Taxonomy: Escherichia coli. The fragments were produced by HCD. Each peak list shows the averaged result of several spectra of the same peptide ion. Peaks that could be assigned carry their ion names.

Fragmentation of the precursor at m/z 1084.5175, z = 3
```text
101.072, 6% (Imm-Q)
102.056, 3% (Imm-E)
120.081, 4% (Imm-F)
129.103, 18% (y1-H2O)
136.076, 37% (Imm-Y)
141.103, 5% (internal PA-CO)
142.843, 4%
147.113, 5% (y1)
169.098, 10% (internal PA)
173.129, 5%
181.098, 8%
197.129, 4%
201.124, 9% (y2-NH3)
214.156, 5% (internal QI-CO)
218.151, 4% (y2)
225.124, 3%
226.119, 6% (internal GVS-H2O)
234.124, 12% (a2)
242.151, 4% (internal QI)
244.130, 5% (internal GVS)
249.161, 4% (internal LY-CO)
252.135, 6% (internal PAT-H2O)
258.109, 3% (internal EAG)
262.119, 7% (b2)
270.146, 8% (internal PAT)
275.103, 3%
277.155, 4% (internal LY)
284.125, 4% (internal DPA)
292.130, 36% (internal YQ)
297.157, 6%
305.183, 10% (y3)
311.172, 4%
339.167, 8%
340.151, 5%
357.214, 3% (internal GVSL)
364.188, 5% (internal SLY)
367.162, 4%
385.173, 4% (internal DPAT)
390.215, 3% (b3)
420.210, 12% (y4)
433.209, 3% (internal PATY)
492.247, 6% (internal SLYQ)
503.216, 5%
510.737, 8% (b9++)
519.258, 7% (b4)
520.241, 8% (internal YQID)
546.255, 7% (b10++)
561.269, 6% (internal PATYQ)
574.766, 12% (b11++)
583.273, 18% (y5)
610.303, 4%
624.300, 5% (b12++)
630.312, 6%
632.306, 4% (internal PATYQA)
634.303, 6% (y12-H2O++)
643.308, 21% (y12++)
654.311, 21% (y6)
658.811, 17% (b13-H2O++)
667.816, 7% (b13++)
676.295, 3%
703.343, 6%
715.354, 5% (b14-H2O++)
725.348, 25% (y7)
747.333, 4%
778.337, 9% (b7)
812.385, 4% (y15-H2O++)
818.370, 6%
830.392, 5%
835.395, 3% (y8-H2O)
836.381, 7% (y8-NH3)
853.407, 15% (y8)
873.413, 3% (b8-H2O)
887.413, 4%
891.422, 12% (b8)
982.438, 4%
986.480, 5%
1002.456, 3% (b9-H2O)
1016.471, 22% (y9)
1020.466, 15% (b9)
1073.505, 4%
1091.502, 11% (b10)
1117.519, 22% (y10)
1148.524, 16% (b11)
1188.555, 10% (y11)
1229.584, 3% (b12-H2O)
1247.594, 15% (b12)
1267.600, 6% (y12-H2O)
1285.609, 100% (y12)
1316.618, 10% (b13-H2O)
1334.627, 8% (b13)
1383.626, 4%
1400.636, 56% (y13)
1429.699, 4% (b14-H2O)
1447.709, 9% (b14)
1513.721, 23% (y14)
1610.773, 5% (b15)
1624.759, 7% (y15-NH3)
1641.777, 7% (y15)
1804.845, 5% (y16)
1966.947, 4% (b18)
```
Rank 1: NFKEGSDIEAGVSLYQIDPATYQAAYDSAK
Match probability: 0.99
Calculated monoisotopic mass: 3250.5306 Da
Cleavages seen: 26 of 29
Order not fixed by the main ion series: N1-F2, G5-D7